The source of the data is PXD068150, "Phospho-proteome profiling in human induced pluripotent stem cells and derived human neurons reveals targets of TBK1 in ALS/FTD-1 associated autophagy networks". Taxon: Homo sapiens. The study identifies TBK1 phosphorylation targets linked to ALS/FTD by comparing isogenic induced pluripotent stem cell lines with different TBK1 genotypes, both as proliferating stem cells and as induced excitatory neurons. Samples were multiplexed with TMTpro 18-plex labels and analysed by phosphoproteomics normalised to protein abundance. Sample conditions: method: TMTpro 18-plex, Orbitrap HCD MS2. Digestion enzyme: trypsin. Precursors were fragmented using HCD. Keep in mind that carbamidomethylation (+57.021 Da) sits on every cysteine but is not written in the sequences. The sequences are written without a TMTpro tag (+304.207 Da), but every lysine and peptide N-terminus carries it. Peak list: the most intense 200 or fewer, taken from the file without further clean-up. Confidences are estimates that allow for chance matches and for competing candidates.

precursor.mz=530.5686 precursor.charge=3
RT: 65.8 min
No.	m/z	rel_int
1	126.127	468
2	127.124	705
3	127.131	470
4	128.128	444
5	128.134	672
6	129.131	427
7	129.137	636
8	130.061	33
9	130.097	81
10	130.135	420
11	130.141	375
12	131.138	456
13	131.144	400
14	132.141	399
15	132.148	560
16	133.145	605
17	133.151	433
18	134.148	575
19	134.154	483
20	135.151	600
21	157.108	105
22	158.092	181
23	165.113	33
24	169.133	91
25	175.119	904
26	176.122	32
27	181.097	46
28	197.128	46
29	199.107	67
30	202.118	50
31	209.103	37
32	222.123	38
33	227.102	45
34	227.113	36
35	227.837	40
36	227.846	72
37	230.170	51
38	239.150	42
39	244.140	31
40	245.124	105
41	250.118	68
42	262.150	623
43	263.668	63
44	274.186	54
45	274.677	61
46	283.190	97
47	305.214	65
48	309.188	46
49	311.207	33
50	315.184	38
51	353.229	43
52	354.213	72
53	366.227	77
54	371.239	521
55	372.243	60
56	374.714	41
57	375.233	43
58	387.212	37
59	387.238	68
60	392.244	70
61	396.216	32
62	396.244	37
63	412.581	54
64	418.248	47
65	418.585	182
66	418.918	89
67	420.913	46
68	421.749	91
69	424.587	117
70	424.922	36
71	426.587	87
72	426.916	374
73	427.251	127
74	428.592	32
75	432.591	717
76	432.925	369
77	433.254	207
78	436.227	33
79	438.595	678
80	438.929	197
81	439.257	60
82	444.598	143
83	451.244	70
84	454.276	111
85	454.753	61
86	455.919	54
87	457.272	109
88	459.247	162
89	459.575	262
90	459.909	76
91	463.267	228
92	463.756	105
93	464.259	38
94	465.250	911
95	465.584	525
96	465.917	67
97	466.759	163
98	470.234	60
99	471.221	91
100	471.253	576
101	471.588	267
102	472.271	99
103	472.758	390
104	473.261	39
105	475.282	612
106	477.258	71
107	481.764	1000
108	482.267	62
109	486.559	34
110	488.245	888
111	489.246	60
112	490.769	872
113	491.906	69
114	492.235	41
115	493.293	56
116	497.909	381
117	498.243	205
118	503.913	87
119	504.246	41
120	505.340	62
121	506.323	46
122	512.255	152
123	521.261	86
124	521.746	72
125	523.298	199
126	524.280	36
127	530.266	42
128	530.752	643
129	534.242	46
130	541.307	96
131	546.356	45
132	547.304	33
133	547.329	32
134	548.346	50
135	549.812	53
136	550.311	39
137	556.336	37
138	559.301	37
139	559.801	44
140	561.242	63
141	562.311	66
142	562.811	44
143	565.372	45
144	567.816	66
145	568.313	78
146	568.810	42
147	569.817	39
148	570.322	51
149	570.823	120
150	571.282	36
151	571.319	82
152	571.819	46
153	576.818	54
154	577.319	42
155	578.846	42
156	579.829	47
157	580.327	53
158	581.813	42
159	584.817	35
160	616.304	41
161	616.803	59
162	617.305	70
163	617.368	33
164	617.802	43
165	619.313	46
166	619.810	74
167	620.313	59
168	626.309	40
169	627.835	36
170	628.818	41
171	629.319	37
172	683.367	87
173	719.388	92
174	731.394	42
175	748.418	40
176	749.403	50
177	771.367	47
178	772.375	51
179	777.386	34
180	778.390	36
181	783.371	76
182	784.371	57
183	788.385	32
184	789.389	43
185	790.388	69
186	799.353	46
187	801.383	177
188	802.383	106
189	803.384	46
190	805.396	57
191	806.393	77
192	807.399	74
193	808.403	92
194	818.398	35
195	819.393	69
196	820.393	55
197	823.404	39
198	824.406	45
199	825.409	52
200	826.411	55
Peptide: SRS[Phospho]RS[Phospho]T[Phospho]PVR
Confidence: 98%
Mods: phosphorylation on S3, phosphorylation on S5 and phosphorylation on T6 | Elemental formula: C49[13C]7H104N19[15N]2O26P3 | Calculated mass: 1588.6850 Da | Precursor mass error: -0.6 ppm | Explained intensity: 39% | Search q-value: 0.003 | Protein's organism: Homo sapiens | Measured neutral mass: 1588.684 Da | Residues whose order the peaks leave open: S3-R4, S5-T6
Fragment assignments:
reporter: 126.127
reporter: 127.124
reporter: 127.131
reporter: 128.128
reporter: 128.134
reporter: 129.131
reporter: 129.137
reporter: 130.135
reporter: 130.141
reporter: 131.138
reporter: 131.144
reporter: 132.141
reporter: 132.148
reporter: 133.145
reporter: 133.151
reporter: 134.148
reporter: 134.154
reporter: 135.151
y1-H2O: 157.108
y1-NH3: 158.092
y1: 175.119
y1 iso1: 176.122
y2: 274.186
b2++: 274.677
tag ion: 305.214
b3-H3PO4++: 309.188
y3-H2O: 353.229
y3-NH3: 354.213
y3: 371.239
y3 iso1: 372.243
b4-H3PO4++: 387.238
b1: 392.244
b4++: 436.227
y4-H3PO4: 454.276
p-H3PO4+++: 497.909
p-H3PO4+++ iso1: 498.243
y4-H2O: 534.242
b2: 548.346
b6-H3PO4++: 561.242
b3-H3PO4: 617.368